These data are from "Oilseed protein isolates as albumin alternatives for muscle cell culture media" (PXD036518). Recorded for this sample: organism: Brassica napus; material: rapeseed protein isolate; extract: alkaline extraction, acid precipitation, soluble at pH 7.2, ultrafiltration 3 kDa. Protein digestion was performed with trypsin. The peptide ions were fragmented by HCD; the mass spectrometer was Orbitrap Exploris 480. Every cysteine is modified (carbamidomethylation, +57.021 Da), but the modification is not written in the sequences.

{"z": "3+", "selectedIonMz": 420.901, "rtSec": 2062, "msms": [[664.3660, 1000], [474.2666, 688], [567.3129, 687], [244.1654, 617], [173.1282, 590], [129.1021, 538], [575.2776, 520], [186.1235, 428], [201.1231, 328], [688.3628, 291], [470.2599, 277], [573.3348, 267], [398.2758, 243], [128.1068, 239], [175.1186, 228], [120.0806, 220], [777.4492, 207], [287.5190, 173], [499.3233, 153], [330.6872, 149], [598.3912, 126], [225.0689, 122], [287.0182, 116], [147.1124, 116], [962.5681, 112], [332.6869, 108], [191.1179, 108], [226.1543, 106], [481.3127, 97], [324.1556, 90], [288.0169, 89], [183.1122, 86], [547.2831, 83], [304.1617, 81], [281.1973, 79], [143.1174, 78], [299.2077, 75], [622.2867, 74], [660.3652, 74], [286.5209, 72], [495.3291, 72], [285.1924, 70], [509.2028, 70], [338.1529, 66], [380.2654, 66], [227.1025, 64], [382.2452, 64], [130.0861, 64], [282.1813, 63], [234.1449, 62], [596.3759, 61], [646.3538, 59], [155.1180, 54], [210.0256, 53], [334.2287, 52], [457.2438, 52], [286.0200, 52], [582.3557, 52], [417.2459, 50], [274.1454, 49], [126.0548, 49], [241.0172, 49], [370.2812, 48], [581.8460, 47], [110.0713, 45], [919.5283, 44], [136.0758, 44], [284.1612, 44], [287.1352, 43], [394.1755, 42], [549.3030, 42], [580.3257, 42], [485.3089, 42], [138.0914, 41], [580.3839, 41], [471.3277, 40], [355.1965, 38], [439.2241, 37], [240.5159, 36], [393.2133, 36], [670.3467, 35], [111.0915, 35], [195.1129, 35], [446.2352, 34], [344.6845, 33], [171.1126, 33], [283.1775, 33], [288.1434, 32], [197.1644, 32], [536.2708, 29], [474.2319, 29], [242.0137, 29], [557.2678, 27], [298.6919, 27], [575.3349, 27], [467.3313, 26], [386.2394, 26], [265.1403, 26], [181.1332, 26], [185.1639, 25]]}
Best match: TSRTEIVGLER 99%
Modifications: none; Intensity explained: 21%; Backbone bonds with an ion: 8 of 10; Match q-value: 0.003; Source protein: BnaAnng05720D protein (BnaAnng05720D, A0A078HPD4); Location: 205-215; Species: Brassica napus; Measured neutral mass: 1259.681 Da; Residues whose order the peaks leave open: S2-T4
Labelled peaks:
* 175.12 = y(1)
* 304.16 = y(2)
* 417.25 = y(3)
* 474.27 = y(4)
* 573.33 = y(5)
* 580.33 = y(10)++
* 446.24 = b(4)
* 575.28 = b(5)
* 288.14 = b(5)++
* 688.36 = b(6)
* 344.68 = b(6)++
* 287.14 = y(2)-NH3
* 457.24 = y(4)-NH3
* 557.27 = b(5)-H2O
* 670.35 = b(6)-H2O
* 547.28 = a(5)
* 660.37 = a(6)
* 474.23 = int(SRTE)
Further peaks fit a co-eluting peptide: VTVGKLPPPEPK, 3+, precursor 421.26. Ions: y(1) 147.11, b(2) 201.12, y(2) 244.17, y(4) 470.26, b(5) 485.31, y(5) 567.31, b(6) 598.39, y(6) 664.37, y(7) 777.45, y(9) 962.57